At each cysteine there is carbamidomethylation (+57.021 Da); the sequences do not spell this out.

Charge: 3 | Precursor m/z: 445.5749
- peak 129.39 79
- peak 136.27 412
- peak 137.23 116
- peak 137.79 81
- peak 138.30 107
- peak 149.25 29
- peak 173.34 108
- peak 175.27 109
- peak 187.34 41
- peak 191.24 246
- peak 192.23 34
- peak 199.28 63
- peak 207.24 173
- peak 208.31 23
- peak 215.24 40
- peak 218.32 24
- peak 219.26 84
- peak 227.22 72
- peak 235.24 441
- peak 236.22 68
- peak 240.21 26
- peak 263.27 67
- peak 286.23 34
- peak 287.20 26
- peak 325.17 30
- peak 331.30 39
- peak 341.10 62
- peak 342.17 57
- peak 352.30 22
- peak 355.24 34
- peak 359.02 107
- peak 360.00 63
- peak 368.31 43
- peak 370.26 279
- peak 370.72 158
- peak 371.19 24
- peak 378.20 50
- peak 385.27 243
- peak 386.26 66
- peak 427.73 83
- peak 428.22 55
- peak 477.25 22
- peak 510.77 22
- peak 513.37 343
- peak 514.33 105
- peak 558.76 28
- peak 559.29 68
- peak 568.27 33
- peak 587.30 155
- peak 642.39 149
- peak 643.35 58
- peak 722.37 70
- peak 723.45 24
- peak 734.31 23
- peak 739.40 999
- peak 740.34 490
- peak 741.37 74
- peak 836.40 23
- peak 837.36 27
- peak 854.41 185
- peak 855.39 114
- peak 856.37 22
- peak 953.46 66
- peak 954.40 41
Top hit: FAYVDPEKPLR (0.99)
PTMs: none
Chemical formula: C63H95N15O17
Precursor error: -0.1 ppm
Backbone bonds with an ion: 8 of 10
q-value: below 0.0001
Organism: Trichodesmium erythraeum
Precursor neutral mass: 1333.703 Da
Order not shown by the fragments: F1-A2, P9-L10
Assigned peaks: {"y6": 739.40, "y6 M+1": 740.34, "Imm-Y": 136.27, "y4": 513.37, "y6^2": 370.26, "a2": 191.24, "y3": 385.27, "y7": 854.41, "y5": 642.39, "y7 M+1": 855.39, "y1": 175.27, "y4 M+1": 514.33, "b2": 219.26, "y7^2": 427.73, "y8": 953.46, "y3 M+1": 386.26, "y5 M+1": 643.35, "y8 M+1": 954.40, "y8^2": 477.25}

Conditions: The origin of the sample is Trichodesmium erythraeum IMS101. The sample: strain: IMS101. The sample was digested using trypsin. The peptides were measured on Orbitrap Fusion. MS2 resolution: low (0.5 m/z tolerance).